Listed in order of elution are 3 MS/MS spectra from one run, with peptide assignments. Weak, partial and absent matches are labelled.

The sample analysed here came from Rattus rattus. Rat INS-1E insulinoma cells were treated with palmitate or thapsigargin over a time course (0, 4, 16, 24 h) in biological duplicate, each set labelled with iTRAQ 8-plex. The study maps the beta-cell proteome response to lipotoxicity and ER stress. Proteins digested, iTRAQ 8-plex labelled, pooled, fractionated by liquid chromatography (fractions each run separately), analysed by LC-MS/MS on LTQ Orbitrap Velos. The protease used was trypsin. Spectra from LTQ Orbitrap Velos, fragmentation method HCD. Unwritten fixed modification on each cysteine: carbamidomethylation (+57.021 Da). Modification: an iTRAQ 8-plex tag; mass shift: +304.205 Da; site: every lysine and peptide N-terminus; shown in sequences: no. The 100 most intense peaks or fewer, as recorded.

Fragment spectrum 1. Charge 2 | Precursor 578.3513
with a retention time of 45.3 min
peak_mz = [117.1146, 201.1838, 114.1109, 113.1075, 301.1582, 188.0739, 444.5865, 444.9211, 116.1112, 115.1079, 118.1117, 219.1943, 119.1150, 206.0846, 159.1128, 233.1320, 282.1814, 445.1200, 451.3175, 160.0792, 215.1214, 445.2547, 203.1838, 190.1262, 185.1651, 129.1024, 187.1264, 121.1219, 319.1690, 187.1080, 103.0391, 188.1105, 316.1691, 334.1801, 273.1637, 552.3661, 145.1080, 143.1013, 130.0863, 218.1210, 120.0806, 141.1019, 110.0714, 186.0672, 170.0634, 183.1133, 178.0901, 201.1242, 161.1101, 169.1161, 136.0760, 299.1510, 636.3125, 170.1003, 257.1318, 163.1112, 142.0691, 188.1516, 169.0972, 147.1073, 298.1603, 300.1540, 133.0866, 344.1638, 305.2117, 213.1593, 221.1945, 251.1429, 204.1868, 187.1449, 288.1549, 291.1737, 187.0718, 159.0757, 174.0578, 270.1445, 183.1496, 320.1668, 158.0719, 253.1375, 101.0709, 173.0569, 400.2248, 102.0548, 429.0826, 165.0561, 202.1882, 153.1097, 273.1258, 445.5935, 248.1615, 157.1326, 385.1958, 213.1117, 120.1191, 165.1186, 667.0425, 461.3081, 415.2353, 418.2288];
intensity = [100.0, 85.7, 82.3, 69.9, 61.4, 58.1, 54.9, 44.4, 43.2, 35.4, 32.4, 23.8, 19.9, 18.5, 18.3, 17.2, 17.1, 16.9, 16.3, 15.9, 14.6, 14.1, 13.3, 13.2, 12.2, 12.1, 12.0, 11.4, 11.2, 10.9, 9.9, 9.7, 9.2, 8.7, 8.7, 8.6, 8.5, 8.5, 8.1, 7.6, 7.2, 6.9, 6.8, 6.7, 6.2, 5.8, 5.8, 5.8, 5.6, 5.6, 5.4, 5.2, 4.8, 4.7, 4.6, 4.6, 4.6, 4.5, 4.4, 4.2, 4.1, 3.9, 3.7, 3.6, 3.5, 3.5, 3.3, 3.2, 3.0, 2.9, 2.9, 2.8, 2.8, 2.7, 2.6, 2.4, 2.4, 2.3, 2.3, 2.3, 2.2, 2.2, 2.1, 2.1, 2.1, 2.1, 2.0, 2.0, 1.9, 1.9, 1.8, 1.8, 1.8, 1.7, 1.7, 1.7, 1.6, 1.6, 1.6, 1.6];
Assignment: unassigned

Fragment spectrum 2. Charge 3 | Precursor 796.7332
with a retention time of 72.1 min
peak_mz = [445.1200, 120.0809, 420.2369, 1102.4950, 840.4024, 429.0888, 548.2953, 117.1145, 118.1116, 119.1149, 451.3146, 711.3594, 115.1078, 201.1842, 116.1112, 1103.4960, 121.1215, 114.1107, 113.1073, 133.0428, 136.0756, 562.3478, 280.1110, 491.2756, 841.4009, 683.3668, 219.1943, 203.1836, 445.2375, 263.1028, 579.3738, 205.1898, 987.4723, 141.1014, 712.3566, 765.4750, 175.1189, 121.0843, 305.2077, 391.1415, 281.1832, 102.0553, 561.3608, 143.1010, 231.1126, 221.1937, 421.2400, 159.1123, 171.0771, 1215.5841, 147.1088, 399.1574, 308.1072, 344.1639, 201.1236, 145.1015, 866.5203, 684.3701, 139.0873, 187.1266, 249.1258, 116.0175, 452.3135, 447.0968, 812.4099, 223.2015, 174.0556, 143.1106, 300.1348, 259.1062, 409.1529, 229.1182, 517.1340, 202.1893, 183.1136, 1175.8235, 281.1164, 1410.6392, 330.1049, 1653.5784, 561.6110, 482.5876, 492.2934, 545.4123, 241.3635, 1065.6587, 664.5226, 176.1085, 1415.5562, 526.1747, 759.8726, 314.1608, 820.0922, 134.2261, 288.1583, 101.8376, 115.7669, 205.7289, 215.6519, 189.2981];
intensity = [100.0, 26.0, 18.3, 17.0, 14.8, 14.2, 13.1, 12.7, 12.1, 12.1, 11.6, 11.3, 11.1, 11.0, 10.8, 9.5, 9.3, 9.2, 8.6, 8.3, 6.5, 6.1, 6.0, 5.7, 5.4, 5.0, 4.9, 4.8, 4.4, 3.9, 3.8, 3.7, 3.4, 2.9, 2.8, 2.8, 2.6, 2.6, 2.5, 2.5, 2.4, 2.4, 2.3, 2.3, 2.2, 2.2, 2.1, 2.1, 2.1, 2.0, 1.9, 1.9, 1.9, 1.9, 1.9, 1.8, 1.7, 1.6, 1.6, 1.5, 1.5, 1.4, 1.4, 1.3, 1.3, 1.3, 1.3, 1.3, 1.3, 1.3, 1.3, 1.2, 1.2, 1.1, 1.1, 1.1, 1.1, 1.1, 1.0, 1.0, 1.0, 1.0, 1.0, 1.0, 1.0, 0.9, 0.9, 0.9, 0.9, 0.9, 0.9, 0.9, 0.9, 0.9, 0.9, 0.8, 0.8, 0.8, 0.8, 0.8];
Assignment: DAGYEFDICFTSVQK
Confidence: 99%
PTMs: only the fixed ones
Theoretical neutral mass: 2387.1929 Da
Precursor mass error: -6.3 ppm
Protein match: Phosphoglycerate mutase 1 (Pgam1, P25113)
What each peak is: 102.0553 E immonium; 113.1073 reporter ion; 114.1107 reporter ion; 115.1078 reporter ion; 116.1112 reporter ion; 117.1145 reporter ion; 118.1116 reporter ion; 119.1149 reporter ion; 121.1215 reporter ion; 133.0428 C(cam) immonium; 136.0756 Y immonium; 288.1583 internal-TSV; 305.2077 cleaved tag; 391.1415 internal-CFT-H2O; 409.1529 internal-CFT; 420.2369 b_1; 421.2400 b_1 isotope; 451.3146 y_1; 452.3135 y_1 isotope; 491.2756 b_2; 548.2953 b_3; 561.3608 y_2-H2O; 562.3478 y_2-NH3; 579.3738 y_2; 683.3668 a_4; 684.3701 a_4 isotope; 711.3594 b_4; 712.3566 b_4 isotope; 765.4750 y_4; 812.4099 a_5; 840.4024 b_5; 841.4009 b_5 isotope; 866.5203 y_5; 987.4723 b_6; 1102.4950 b_7; 1103.4960 b_7 isotope; 1215.5841 b_8

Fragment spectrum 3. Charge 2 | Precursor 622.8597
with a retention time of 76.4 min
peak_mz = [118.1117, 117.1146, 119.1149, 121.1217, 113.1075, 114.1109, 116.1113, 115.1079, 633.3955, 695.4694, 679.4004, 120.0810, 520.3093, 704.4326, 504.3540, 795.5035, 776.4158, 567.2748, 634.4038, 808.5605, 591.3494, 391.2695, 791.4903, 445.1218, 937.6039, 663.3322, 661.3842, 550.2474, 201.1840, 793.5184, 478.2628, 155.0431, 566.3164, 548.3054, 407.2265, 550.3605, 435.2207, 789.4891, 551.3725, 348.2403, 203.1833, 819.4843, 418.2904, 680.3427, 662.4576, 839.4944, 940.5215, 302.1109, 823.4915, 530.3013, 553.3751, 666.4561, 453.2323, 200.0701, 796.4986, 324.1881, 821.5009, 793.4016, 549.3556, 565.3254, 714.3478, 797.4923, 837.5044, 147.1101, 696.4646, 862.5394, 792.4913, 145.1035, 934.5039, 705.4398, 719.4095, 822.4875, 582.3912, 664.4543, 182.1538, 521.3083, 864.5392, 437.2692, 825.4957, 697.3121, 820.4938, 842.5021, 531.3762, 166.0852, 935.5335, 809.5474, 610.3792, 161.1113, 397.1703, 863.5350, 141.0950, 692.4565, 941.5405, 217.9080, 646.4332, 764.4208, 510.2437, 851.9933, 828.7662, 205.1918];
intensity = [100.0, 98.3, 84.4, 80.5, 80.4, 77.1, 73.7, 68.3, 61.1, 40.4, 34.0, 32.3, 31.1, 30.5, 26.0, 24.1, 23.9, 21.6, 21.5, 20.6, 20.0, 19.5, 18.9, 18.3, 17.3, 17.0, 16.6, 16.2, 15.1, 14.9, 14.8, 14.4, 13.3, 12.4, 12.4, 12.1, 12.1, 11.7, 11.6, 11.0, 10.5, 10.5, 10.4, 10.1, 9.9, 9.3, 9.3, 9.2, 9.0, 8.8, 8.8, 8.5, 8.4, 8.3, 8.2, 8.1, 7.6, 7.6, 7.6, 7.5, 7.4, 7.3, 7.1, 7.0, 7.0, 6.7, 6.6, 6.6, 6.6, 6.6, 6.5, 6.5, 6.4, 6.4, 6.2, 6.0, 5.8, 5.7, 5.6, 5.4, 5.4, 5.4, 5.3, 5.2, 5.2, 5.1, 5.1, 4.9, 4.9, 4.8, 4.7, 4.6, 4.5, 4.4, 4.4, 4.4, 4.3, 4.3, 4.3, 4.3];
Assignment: no reliable match